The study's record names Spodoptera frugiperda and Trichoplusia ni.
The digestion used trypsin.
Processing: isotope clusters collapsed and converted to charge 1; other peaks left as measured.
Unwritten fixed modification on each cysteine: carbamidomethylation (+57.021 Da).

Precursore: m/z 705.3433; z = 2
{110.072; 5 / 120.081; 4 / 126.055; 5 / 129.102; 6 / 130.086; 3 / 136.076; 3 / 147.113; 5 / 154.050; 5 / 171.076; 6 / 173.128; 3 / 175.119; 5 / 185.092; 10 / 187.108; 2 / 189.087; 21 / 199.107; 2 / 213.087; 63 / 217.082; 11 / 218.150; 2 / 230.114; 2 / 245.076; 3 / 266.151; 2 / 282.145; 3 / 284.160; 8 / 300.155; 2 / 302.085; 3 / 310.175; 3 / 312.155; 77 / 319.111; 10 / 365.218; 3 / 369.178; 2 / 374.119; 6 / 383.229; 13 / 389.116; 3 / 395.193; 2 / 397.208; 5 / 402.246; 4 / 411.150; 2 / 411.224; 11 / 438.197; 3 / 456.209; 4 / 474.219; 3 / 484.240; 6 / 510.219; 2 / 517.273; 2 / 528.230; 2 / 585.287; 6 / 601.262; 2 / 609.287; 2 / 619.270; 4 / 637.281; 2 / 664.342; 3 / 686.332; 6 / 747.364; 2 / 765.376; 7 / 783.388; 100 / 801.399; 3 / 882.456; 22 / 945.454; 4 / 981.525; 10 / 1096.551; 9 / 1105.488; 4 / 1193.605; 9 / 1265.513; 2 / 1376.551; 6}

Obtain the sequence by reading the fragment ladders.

The neutral mass of the precursor (m/z 705.3433, 2+) is 1408.672 Da.

y series, C-terminal residue first, counted from water plus a proton (19.018):
y1 147.113: +128.095 = K
y2 310.175: +163.062 = Y
y3 397.208: +87.033 = S
y4 484.240: +87.032 = S
y5 585.287: +101.047 = T
y6 686.332: +101.045 = T
y7 783.388: +97.056 = P
y8 882.456: +99.068 = V
y9 981.525: +99.069 = V
y10 1096.551: +115.026 = D
y11 1193.605: +97.054 = P
Gap from the last y ion to MH+: 216.07 = a mass that would fit D + T, or E + S

We read the b series from the N-terminus, starting from a proton (1.007):
b2 217.082: +216.075 = a mass that would fit D + T, or E + S
b(n) 528.230: +311.148 = a gap of unknown composition

These singly charged ions give only part of the sequence: <gap 216.075>PDVVPTTSSYK.

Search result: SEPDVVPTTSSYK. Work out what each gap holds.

- SE: calculated 216.075, observed 216.075
Whole peptide: calculated 1408.672 Da, measured 1408.672.

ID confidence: 99%
Assignments:
129.102: y1-H2O
130.086: y1-NH3
136.076: imm Y
147.113: y1
185.092: int. PD-CO
189.087: a2
199.107: int. PT
213.087: int. PD
217.082: b2
282.145: int. PTT-H2O
300.155: int. PTT
310.175: y2
312.155: int. PDV
397.208: y3
411.150: b4-H2O
411.224: int. PDVV
474.219: int. PTTSS
484.240: y4
510.219: b5-H2O
528.230: b5
585.287: y5
609.287: b6-H2O
637.281: int. PTTSSY
686.332: y6
765.376: y7-H2O
783.388: y7
882.456: y8
981.525: y9
1096.551: y10
1193.605: y11